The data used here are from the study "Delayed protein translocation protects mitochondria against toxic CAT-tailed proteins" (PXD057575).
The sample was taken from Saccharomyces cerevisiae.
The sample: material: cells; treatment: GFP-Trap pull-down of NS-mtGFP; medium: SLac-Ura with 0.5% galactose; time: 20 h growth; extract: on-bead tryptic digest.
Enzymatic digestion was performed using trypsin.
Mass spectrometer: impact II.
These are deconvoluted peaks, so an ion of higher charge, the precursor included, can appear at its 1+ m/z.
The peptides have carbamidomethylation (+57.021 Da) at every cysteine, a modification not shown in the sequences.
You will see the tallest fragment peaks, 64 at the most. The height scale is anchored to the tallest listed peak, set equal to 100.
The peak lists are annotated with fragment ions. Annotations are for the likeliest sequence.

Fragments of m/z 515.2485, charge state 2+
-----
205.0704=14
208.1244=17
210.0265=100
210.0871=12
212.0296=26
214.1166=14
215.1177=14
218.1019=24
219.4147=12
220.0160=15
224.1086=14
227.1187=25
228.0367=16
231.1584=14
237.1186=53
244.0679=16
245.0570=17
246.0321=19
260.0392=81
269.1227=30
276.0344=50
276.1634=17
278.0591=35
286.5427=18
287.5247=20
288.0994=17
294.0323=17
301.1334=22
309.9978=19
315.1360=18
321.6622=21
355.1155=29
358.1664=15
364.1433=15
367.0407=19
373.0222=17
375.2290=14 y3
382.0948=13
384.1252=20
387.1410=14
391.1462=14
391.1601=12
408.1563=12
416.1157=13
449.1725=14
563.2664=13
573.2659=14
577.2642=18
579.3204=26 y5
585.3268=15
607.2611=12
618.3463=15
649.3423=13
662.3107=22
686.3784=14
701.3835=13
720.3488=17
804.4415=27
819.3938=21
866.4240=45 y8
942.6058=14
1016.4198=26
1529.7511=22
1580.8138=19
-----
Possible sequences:
- YTGEGFVEK [90%]
PTMs: none
Chemical formula: C47H68N10O16
Calculated mass: 1028.4815 Da
Precursor error: +0.9 ppm
From protein: Nucleolar GTP-binding protein 1 (NOG1, Q02892)
Residues: 52-60
Organism: Saccharomyces cerevisiae
Measured neutral mass: 1028.482 Da